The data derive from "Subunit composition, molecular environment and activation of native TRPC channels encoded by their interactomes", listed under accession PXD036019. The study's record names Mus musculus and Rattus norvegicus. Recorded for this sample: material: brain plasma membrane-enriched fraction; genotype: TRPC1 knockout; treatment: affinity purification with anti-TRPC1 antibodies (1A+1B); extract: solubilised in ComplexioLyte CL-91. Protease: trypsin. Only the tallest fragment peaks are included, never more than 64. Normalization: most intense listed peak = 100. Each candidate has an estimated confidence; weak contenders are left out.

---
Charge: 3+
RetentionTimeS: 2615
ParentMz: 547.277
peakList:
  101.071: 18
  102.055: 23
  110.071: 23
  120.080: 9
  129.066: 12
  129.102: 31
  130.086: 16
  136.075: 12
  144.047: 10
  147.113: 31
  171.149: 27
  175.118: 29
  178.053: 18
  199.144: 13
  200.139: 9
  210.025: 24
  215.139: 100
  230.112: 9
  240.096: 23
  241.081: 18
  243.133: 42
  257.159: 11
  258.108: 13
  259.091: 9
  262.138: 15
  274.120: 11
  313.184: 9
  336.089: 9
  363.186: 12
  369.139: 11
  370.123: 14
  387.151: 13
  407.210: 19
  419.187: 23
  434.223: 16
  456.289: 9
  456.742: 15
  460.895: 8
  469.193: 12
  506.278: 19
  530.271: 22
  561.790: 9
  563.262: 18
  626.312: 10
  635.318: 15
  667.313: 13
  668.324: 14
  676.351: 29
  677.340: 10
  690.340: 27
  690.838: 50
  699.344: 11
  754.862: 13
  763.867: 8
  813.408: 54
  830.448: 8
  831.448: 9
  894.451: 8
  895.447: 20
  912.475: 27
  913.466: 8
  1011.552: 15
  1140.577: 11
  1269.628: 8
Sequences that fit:
* LEQEEVVHLQ[Deamidated]ATDK - 0.99
Modifications: deamidation on Q10; Calculated monoisotopic mass: 1638.8101 Da; Backbone bonds with an ion: 13 of 13; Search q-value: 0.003; Precursor neutral mass: 1638.809 Da; Residues the ladder does not order: none
Fragment assignments:
ion	m/z
y1	147.113
y2	262.138
y3	363.186
y4	434.223
y5	563.262
y6	676.351
y7	813.408
y7^2	407.210
y8	912.475
y8^2	456.742
y9	1011.552
y9^2	506.278
y10	1140.577
y11	1269.628
y11^2	635.318
y12^2	699.344
y13^2	763.867
b2	243.133
y1-18	129.102
y1-17	130.086
y8-17	895.447
y10-18^2	561.790
y11-18^2	626.312
y12-18^2	690.340
y12-17^2	690.838
y13-18^2	754.862
b9-18^2	530.271
a2	215.139
int. VV-28	171.149
int. VV	199.144
int. EQ-28	230.112
int. EQ-18	240.096
int. EE-18	241.081
int. EQ	258.108
int. EE	259.091
int. EQE-18	369.139
int. EQE	387.151
Q immonium	101.071
E immonium	102.055
H immonium	110.071
y8 M+1	913.466